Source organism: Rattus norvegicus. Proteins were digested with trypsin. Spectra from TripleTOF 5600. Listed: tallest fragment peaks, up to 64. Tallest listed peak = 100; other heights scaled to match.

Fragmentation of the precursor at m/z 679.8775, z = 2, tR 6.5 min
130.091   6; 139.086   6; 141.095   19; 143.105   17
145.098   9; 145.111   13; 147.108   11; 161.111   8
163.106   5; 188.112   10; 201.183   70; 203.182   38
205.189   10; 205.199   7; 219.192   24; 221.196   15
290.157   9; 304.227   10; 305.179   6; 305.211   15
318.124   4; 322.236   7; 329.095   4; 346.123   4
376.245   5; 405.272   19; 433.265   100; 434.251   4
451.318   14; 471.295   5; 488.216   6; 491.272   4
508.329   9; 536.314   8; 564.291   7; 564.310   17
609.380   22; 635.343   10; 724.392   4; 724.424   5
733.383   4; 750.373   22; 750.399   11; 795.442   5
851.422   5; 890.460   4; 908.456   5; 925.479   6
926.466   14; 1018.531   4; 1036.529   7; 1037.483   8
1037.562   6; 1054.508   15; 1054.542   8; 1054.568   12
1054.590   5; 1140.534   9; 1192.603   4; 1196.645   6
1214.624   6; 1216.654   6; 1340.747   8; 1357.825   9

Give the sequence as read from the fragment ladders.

In neutral form, the 2+ precursor at m/z 679.8775 has a mass of 1357.740 Da.

y series from the C-terminal end, starting value H2O + H+ (19.018):
y1 451.318: +432.300 = K(+304.21)
y3 609.380: +158.062 = a gap that fits A + S, or G + T (order open)
y4 724.424: +115.044 = D
y5 795.442: +71.018 = A
MH+ minus the last y ion: 563.31 = a gap that fits C(+57.02) + V, or M + Q, after taking off the terminal +304.21 (order open)

The b series is read from the N-terminus and starts from a proton (1.007):
b1 433.265: +432.258 = Q with the terminal +304.21
b2 564.310: +131.045 = M
b3 635.343: +71.033 = A
b4 750.373: +115.030 = D
b5 851.422: +101.049 = T
b6 908.456: +57.034 = G
Interval from the last b ion to the full peptide (MH+ less H2O): 432.28 = K(+304.21)

Peptide matched to the spectrum: (+304.21)-QMADTGK(+304.21), computed mass 1357.749 Da.

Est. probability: 99%
Fragment ions: whole tag 305.211, a1+ 405.272, b1+ 433.265, y1+ 451.318, a2+ 536.314, b2+ 564.310, y3+ 609.380, b3+ 635.343, y4+ 724.424, b4+ 750.373, y5+ 795.442, b5+ 851.422, b6+ 908.456